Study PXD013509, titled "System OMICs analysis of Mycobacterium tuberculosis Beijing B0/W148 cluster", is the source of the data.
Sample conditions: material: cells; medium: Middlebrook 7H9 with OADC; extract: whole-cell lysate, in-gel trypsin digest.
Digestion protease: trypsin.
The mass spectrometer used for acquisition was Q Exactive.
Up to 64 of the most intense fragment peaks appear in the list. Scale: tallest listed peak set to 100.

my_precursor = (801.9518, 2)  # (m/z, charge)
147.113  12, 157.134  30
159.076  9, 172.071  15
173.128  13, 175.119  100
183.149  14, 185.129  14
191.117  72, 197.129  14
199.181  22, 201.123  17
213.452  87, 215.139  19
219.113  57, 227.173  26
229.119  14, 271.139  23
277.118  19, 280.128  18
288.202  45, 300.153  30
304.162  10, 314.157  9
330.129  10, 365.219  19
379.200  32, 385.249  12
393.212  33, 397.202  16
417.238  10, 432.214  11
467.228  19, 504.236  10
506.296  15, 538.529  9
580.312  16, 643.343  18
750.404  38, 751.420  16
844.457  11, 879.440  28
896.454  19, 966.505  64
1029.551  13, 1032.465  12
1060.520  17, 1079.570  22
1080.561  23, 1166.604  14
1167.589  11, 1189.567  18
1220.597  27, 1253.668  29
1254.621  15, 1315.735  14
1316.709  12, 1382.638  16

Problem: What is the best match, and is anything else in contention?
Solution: [-17.0265]-QAPILALGGRPEELR
Confidence: confident, 99%
Not ruled out: nothing close

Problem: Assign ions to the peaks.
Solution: y(1) at 175.12, y(2) at 288.20, y(5) at 643.34, b(3) at 280.13, b(4) at 393.21, b(5) at 506.30, y(8)-NH3 at 896.45, a(4) at 365.22

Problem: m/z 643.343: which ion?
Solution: Ion: y(5). m/z: 643.343. Corresponds to the last 5 residues (PEELR), charge 1+.

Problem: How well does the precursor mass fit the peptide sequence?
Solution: The calculated m/z is 801.9517, so the error is +0.1 ppm.